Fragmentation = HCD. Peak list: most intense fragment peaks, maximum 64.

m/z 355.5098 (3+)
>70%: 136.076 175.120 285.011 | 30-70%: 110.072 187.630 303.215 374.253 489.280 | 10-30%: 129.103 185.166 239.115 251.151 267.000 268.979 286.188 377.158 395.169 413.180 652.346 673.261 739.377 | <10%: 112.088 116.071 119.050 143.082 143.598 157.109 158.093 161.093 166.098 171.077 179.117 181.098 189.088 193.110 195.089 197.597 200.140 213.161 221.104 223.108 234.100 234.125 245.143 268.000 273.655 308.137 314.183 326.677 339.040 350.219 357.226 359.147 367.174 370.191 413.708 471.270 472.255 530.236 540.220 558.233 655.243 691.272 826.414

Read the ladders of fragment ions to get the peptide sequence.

The precursor ion at m/z 355.5098 carries charge 3+, so its neutral mass is 1063.508 Da.

y ladder from the C-terminus, baseline water + proton = 19.018:
y1 175.120: +156.102 = R
y2 303.215: +128.095 = K
y3 374.253: +71.038 = A
y4 489.280: +115.027 = D
y5 652.346: +163.066 = Y
y6 739.377: +87.031 = S
y7 826.414: +87.037 = S
Last y ion to whole peptide (MH+): 238.10 = tentatively H + T, order unknown

b series (read from the N-terminus; start 1.007, a proton):
b2 239.115: +238.108 = tentatively H + T, order unknown
b4 413.180: +174.065 = maybe S + S
b6 691.272: +278.092 = tentatively D + Y, or F + M, or M + M(+15.99), order unknown
Gap between the last b ion and the whole peptide (MH+, less water): 355.23 = a gap, left open

These singly charged ions give only part of the sequence: [gap 238.108]SSYDAKR.

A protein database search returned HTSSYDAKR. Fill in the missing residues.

The gap of 238.108 is HT, calculated 238.107.
The peptide's calculated mass is 1063.505 Da.

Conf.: 0.99
Ions assigned: 175.120 [y1], 136.076 [Imm-Y], 110.072 [Imm-H], 187.630 [y3^2], 374.253 [y3], 489.280 [y4], 303.215 [y2], 239.115 [b2], 395.169 [b4-H2O], 413.180 [b4], 739.377 [y6], 286.188 [y2-NH3], 673.261 [b6-H2O], 652.346 [y5], 158.093 [y1-NH3], 143.598 [y2-NH3^2], 357.226 [y3-NH3], 471.270 [y4-H2O], 558.233 [b5-H2O], 161.093 [internal TS-CO], 691.272 [b6], 221.104 [b2-H2O], 472.255 [y4-NH3], 308.137 [b3-H2O], 245.143 [y4^2], 112.088 [Imm-R-NH3], 200.140 [internal AK], 171.077 [internal TS-H2O], 826.414 [y7], 370.191 [y6^2], 326.677 [y5^2], 413.708 [y7^2], 179.117 [y3-NH3^2], 189.088 [internal TS], 157.109 [y1-H2O]